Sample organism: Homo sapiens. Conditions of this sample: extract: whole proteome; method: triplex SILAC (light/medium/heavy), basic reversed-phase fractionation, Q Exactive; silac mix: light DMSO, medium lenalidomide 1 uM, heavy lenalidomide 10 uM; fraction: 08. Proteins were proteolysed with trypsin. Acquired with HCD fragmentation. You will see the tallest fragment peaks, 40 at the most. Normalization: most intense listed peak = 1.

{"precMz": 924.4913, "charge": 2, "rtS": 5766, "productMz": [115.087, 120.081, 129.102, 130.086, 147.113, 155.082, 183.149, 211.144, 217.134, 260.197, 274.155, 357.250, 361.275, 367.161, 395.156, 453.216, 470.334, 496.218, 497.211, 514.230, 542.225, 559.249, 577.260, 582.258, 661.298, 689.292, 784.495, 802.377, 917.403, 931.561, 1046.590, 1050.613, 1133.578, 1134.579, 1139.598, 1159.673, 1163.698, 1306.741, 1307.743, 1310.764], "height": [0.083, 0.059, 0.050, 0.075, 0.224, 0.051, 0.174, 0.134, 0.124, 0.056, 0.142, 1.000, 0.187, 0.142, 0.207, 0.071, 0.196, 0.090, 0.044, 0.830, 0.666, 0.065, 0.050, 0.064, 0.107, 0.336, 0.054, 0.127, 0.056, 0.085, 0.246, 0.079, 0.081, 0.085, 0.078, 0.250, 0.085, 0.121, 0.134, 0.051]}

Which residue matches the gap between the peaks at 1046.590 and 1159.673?
Gap 113.083: leucine or isoleucine (L/I), residue mass 113.084.

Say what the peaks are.
147.113: y1 +K
260.197: y2 +I
357.250: y3 +P
470.334: y4 +I
784.495: y7 +NSI
931.561: y8 +F
1046.590: y9 +D
1159.673: y10 +L
1306.741: y11 +F
395.156: b4
542.225: b5 +F
689.292: b6 +F
802.377: b7 +L
917.403: b8 +D
129.102: y1-18
130.086: y1-17
367.161: a4
514.230: a5
661.298: a6
155.082: int(GP)
183.149: int(IP-28)
211.144: int(IP)
120.081: imm. F
1307.743: y11+i

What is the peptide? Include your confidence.
[Gln->pyro-Glu]-QEGPFFLDFNSIIPIK, high, 90%

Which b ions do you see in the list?
b4, b5, b6, b7 and b8.

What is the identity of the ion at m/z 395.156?
Assignment for m/z 395.156: b4, i.e. the first 4 residues (QEGP), charge 1+.

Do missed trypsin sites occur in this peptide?
Zero.